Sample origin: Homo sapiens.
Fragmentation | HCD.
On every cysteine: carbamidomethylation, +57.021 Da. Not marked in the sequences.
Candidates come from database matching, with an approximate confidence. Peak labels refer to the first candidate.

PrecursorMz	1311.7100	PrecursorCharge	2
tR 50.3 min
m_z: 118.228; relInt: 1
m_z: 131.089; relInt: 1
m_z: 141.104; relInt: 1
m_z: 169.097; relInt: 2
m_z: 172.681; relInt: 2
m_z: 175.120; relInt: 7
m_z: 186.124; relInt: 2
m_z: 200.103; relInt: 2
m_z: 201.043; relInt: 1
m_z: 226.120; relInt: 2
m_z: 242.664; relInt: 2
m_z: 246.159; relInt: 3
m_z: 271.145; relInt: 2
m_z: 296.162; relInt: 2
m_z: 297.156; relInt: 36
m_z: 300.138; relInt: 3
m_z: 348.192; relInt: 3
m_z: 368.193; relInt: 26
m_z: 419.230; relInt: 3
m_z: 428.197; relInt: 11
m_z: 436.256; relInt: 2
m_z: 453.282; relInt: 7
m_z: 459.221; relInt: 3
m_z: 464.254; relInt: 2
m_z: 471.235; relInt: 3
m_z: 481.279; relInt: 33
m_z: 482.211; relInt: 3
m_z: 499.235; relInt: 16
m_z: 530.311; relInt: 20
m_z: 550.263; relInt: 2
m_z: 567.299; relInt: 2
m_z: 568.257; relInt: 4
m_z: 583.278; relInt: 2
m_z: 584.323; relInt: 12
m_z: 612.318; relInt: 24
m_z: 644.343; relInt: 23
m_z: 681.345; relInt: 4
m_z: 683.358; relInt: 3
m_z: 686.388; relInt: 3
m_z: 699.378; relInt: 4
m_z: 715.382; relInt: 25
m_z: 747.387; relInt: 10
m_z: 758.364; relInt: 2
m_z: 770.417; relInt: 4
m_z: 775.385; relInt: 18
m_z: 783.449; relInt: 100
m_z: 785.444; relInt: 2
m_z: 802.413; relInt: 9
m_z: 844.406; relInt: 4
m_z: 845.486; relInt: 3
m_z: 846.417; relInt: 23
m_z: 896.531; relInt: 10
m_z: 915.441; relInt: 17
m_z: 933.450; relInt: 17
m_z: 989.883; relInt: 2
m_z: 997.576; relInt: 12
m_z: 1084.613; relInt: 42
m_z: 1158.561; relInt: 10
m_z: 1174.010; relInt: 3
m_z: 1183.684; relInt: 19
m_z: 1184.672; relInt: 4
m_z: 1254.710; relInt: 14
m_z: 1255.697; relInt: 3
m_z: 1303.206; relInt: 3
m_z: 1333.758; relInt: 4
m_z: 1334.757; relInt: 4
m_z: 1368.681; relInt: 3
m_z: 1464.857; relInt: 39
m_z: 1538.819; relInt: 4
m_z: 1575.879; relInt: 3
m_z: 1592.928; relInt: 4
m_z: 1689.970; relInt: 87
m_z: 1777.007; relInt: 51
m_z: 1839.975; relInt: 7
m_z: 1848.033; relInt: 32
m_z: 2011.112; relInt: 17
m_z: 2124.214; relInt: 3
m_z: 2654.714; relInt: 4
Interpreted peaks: 175.120 [y1 +R], 246.159 [y2 +A], 530.311 [y5 +GQV], 686.388 [y7 +GV], 783.449 [y8 +P], 896.531 [y9 +L], 997.576 [y10 +T], 1084.613 [y11 +S], 1183.684 [y12 +V], 1254.710 [y13 +A], 1464.857 [y15 +PL], 1592.928 [y16 +Q], 1689.970 [y17 +P], 845.486 [y17++], 1777.007 [y18 +S], 1848.033 [y19 +A], 2011.112 [y20 +Y], 2124.214 [y21 +L], 300.138 [b3 +MPA], 428.197 [b4 +Q], 499.235 [b5 +A], 612.318 [b6 +L], 775.385 [b7 +Y], 846.417 [b8 +A], 933.450 [b9 +S], 1158.561 [b11 +PQ], 1368.681 [b13 +PL], 1538.819 [b15 +AV], 1839.975 [b18 +STL], 1575.879 [y16-NH3], 482.211 [b5-NH3], 758.364 [b7-NH3], 915.441 [b9-H2O], 584.323 [a6], 747.387 [a7], 1303.206 [precursor-NH3++], 141.104 [int PA-CO], 169.097 [int PA], 200.103 [int AQ], 226.120 [int PQ], 297.156 [int PAQ], 348.192 [int ALY], 368.193 [int PAQA], 419.230 [int ALYA], 436.256 [int PQPL], 481.279 [int PAQAL], 644.343 [int PAQALY]
Candidate: MPAQALYASPQPLAVSTLPGVGQVAR (0.99)
PTMs: none
Calculated monoisotopic mass: 2621.3999 Da
Error: +2.1 ppm
Backbone bonds with an ion: 19 of 25
Species: Homo sapiens
Precursor neutral mass: 2621.405 Da